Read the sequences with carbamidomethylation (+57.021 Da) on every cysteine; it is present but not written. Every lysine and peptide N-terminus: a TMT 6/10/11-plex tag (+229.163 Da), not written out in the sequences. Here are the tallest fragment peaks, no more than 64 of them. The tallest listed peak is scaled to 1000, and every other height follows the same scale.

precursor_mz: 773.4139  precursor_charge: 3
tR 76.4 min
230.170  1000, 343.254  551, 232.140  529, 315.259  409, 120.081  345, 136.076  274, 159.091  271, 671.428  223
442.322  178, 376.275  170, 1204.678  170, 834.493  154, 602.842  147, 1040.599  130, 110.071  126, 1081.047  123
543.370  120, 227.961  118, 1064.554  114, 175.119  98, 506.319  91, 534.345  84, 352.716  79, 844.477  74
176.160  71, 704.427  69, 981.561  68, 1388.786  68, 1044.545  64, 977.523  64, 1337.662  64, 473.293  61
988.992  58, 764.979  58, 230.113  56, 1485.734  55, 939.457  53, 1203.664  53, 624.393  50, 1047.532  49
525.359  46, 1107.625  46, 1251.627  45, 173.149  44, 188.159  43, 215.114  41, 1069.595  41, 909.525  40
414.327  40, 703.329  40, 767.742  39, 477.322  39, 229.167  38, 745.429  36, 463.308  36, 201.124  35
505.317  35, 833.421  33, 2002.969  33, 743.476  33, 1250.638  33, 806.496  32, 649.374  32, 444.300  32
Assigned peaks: 175.119 = y1 +R | 232.140 = y2 +G | 704.427 = y4 +KD | 352.716 = y4^2 | 977.523 = y7 +GTD | 1064.554 = y8 +S | 1250.638 = y9 +W | 1337.662 = y10 +S | 343.254 = b1 +L | 442.322 = b2 +V | 543.370 = b3 +T | 671.428 = b4 +Q | 834.493 = b5 +Y | 981.561 = b6 +F | 215.114 = y2-17 | 1047.532 = y8-17 | 525.359 = b3-18 | 315.259 = a1 | 414.327 = a2 | 806.496 = a5 | 767.742 = p-17^3 | 201.124 = internal VT | 230.113 = internal TQ | 473.293 = internal DK | 120.081 = Imm-F | 136.076 = Imm-Y | 159.091 = Imm-W | 230.170 = tag ion
Match: LVTQYFSWSGTDKDGR (99%)
Chemical formula: C99[13C]8H162N24[15N]2O31
Mass error: +3.9 ppm
Intensity explained: 68%
Cleavages seen: 12 of 15
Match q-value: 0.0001
Protein: Elongation factor 1-gamma (eEF1gamma, Q9NJH0)
Measured neutral mass: 2317.220 Da

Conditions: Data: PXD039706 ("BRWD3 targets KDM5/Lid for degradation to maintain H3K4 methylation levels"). Taxon: Drosophila melanogaster. Recorded for this sample: material: embryos; time: 18-24 h after egg laying; extract: anti-HA immunoprecipitation; mixed conditions: BRWD3-HA IP and Oregon-R control IP, 3 replicates each. The proteins underwent trypsin digestion. The measurements used Orbitrap Fusion as the mass spectrometer and HCD for fragmentation.